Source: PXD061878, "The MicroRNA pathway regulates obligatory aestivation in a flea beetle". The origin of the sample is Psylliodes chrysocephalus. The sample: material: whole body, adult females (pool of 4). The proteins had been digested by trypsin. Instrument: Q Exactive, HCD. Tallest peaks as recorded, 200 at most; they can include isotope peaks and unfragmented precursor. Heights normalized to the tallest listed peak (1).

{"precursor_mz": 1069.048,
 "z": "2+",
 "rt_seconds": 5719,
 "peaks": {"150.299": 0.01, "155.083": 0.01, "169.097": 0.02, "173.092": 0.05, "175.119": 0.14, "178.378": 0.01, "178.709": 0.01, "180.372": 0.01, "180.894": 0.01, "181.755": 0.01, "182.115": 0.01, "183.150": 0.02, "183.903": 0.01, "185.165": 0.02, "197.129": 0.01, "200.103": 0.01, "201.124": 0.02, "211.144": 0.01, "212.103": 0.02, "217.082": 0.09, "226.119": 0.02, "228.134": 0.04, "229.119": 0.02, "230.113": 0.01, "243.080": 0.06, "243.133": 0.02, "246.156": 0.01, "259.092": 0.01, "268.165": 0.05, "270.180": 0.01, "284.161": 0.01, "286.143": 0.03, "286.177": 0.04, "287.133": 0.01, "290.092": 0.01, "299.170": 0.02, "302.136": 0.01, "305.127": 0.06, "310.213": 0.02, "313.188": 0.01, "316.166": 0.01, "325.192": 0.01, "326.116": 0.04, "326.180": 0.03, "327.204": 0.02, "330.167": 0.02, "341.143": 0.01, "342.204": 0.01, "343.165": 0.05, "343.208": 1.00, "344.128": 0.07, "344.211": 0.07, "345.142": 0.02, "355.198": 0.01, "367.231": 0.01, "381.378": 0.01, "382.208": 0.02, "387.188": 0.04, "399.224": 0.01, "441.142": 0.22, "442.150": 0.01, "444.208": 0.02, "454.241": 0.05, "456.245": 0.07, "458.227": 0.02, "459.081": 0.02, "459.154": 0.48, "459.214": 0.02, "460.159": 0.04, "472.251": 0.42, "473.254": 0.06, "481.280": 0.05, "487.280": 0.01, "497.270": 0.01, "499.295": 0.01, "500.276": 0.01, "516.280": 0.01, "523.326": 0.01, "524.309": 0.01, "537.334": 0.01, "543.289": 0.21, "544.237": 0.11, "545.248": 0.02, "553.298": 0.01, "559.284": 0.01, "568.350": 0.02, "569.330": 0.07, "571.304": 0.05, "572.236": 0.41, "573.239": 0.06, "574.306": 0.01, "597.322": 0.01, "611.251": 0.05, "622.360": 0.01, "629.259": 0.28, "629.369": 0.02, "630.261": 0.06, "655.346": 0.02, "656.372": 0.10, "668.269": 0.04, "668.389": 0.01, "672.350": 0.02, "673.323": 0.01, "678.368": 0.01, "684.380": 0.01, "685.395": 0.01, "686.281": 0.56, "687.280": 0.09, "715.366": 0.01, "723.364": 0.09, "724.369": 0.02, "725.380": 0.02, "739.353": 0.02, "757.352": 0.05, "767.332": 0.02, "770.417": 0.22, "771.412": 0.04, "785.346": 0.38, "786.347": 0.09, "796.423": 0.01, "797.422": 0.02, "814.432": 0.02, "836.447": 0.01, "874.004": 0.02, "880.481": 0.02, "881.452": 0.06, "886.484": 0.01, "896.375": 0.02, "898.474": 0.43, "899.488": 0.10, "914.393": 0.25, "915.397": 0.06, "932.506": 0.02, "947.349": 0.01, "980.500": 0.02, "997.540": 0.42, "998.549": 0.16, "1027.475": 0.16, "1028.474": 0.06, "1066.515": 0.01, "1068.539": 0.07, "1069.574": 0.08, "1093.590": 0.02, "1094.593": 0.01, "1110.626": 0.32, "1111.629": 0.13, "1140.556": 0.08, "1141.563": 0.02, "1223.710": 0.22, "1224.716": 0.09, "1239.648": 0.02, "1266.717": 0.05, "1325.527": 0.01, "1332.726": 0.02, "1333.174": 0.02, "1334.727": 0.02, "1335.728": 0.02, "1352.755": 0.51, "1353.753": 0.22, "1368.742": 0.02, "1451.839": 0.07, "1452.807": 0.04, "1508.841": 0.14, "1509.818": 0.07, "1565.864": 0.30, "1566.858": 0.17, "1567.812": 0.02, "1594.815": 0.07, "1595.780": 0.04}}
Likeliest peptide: C(+39.99)VTDLGGVELLVQNLAEPAR
Estimated confidence: 75%
Fragment matches: 343.208 = y3+, 686.281 = b7+, 1352.755 = y12+, 459.154 = b4+, 898.474 = y8+, 997.540 = y9+, 472.251 = y4+, 572.236 = b5+, 785.346 = b8+, 1110.626 = y10+, 1565.864 = y15+, 629.259 = b6+, 914.393 = b9+, 1353.753 = y12+ M+1, 441.142 = b4-H2O+, 1223.710 = y11+, 770.417 = y7+, 543.289 = y5+, 1566.858 = y15+ M+1, 1027.475 = b10+, 998.549 = y9+ M+1, 1508.841 = y14+, 175.119 = y1+, 1111.629 = y10+ M+1, 656.372 = y6+, 1224.716 = y11+ M+1, 217.082 = int(TD), 687.280 = b7+ M+1, 786.347 = b8+ M+1, 1140.556 = b11+, 1594.815 = b15+, 344.211 = y3+ M+1, 344.128 = b3+, 1028.474 = b10+ M+1, 915.397 = b9+ M+1, 630.261 = b6+ M+1, 881.452 = y8-NH3+, 573.239 = b5+ M+1, 243.080 = b2+, 473.254 = y4+ M+1, 757.352 = a8+, 454.241 = y4-H2O+, 611.251 = b6-H2O+, 387.188 = int(TDLG), 668.269 = b7-H2O+, 460.159 = b4+ M+1, 326.116 = b3-H2O+, 228.134 = int(VQ), 326.180 = y3-NH3+, 1141.563 = b11+ M+1, 201.124 = int(VT), 229.119 = int(DL), 169.097 = int(PA), 1093.590 = y10-NH3+, 243.133 = int(EL), 896.375 = b9-H2O+, 330.167 = int(TDL), 299.170 = int(NLA), 327.204 = int(LGGV), 767.332 = b8-H2O+, 399.224 = int(GVEL), 1094.593 = y10-NH3+ M+1, 342.204 = int(VEL), 246.156 = y2+